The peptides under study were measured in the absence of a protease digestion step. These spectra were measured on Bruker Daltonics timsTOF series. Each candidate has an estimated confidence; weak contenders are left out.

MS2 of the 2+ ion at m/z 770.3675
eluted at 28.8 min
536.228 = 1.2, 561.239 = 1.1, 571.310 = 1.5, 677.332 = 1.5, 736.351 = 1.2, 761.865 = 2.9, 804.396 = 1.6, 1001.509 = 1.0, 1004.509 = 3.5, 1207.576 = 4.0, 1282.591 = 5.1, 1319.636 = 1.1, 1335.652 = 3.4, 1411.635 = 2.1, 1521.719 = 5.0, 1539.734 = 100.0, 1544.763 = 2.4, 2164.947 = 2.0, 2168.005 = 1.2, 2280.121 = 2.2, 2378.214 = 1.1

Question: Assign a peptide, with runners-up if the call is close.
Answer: KEYDSISRLDQW
Confidence: 0.99

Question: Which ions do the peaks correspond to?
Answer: {"b4": 536.228, "b6": 736.351, "prec-NH3^2+": 761.865, "y6": 804.396, "y8": 1004.509, "b10": 1207.576, "y10": 1282.591, "b11": 1335.652, "y11": 1411.635, "prec": 1539.734}

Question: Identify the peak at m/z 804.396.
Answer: m/z 804.396: y6, the last 6 residues (SRLDQW), charge 1+.